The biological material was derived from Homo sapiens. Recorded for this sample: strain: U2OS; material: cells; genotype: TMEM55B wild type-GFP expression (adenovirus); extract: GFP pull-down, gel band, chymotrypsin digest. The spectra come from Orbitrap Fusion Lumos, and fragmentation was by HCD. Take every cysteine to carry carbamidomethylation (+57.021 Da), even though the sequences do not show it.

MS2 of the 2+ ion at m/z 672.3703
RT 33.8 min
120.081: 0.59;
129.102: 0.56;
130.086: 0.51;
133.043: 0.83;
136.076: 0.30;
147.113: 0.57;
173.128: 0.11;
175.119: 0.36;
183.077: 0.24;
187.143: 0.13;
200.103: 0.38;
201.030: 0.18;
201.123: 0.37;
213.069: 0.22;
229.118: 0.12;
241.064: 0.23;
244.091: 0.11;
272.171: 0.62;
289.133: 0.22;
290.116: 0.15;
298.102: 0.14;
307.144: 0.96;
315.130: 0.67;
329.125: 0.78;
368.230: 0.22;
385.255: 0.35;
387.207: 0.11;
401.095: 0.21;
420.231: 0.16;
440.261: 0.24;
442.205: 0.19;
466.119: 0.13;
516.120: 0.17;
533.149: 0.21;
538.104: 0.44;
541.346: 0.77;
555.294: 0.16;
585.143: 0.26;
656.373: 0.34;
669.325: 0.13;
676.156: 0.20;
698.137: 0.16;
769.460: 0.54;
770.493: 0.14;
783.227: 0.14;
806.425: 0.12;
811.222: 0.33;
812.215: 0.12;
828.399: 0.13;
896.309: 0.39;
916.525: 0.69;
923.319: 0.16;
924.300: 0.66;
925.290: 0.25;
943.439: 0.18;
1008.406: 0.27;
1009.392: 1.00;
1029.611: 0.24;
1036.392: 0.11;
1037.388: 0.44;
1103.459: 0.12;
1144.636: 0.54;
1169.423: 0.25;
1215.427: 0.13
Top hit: AQDLFLDGVPLR
Confidence in the match: near certain, 99%
Modifications: none
Molecular formula: C61H98N16O18
Error: +1.2 ppm
Protein: E3 ubiquitin-protein ligase RNF213 (RNF213, Q63HN8)
Protein positions: 2728-2739
Taxon: Homo sapiens
Observed mass: 1342.726 Da
Stretches of unproven order: A1-Q2, G8-V9, P10-L11
Assignments:
y1 +R: 175.119
y3 +PL: 385.255
y5 +GV: 541.346
y6 +D: 656.373
y7 +L: 769.460
y8 +F: 916.525
y9 +L: 1029.611
y10 +D: 1144.636
b2 +AQ: 200.103
b3 +D: 315.130
y3-NH3: 368.230
b2-NH3: 183.077
b3-NH3: 298.102
immonium F: 120.081